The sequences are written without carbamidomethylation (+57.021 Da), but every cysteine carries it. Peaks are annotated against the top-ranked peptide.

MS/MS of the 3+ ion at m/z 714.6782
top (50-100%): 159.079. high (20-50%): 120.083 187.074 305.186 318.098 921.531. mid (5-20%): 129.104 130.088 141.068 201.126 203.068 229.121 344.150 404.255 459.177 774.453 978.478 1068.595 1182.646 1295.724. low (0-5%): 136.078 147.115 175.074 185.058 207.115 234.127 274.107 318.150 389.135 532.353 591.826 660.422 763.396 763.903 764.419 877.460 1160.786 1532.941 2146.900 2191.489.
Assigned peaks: 159.079 -> a(2)+ | 187.074 -> b(2)+ | 921.531 -> y(7)+ | 120.083 -> immonium F | 1182.646 -> y(9)+ | 1068.595 -> y(8)+ | 978.478 -> y(16)++ | 1295.724 -> y(10)+ | 130.088 -> y(1)-NH3+ | 877.460 -> y(14)++ | 147.115 -> y(1)+ | 274.107 -> b(3)+ | 763.903 -> y(12)++ iso1 | 591.826 -> y(9)++ | 389.135 -> b(4)+ | 763.396 -> y(12)++
Top hit: DASDDLDDLNFFN[+0.9840]QKKKK (0.50) or DASDDLDDLNFFNQ[+0.9840]KKKK (0.35) or DASDDLDDLN[+0.9840]FFNQKKKK (0.05)

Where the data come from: The sample was sourced from Homo sapiens. Peptides were generated by digestion with trypsin. Dissociation method: HCD.